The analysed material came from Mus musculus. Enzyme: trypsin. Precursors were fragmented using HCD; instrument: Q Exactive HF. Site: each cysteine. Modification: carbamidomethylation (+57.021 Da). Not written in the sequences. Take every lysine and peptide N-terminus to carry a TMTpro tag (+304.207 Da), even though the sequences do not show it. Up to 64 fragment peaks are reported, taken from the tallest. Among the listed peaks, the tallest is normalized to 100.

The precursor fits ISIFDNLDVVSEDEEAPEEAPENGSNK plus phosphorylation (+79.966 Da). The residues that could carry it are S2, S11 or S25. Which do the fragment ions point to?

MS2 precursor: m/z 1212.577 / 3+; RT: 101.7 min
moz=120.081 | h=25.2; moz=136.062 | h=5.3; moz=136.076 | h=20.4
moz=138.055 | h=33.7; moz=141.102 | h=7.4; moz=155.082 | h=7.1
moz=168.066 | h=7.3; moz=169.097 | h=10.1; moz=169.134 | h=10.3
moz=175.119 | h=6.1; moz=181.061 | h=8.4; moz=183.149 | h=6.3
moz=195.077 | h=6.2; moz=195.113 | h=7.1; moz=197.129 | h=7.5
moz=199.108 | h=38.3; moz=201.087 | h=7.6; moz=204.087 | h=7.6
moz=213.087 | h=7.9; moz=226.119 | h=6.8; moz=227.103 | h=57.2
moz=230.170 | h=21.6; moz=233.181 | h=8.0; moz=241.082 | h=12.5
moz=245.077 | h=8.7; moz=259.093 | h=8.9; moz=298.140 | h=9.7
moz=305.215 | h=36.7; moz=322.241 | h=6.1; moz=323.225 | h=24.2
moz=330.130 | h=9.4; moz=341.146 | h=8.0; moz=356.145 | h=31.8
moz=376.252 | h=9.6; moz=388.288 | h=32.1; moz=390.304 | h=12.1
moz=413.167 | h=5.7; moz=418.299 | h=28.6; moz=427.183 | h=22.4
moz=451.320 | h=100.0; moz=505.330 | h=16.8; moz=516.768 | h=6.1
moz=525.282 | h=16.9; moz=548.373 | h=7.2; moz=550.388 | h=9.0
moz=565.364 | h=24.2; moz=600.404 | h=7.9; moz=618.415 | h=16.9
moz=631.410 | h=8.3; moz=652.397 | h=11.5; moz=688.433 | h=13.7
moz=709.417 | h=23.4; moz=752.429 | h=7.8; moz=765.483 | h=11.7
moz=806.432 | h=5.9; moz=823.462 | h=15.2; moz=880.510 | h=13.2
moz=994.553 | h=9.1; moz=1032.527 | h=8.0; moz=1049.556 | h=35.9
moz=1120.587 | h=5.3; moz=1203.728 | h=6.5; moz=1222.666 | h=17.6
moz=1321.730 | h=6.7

It is S11, and not S2, that fits b2 at 505.330, b3 at 618.415 and b8 at 1222.666. Looking at y7²⁺ at 525.282, y4 at 709.417 and y7 at 1049.556, the match is with S11, not with S25. Result: site S11, ISIFDNLDVVS[Phospho]EDEEAPEEAPENGSNK.

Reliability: 0.99
Peak annotations: 120.081 imm F; 141.102 internal-AP-CO; 169.097 internal-AP; 199.108 internal-PE-CO; 201.087 internal-EA; 227.103 internal-PE; 241.082 internal-EE-H2O; 245.077 internal-ED; 259.093 internal-EE; 298.140 internal-EAP; 305.215 cleaved tag; 330.130 internal-EEA; 341.146 internal-PEN; 356.145 internal-PEE; 390.304 a1; 418.299 b1; 427.183 internal-EEAP; 451.320 y1; 505.330 b2; 516.768 y7-NH3²⁺; 525.282 y7²⁺; 565.364 y2; 600.404 b3-H2O; 618.415 b3; 652.397 y3; 709.417 y4; 765.483 b4; 806.432 y5-NH3; 823.462 y5; 880.510 b5; 994.553 b6; 1032.527 y7-NH3; 1049.556 y7; 1120.587 y8; 1222.666 b8; 1321.730 b9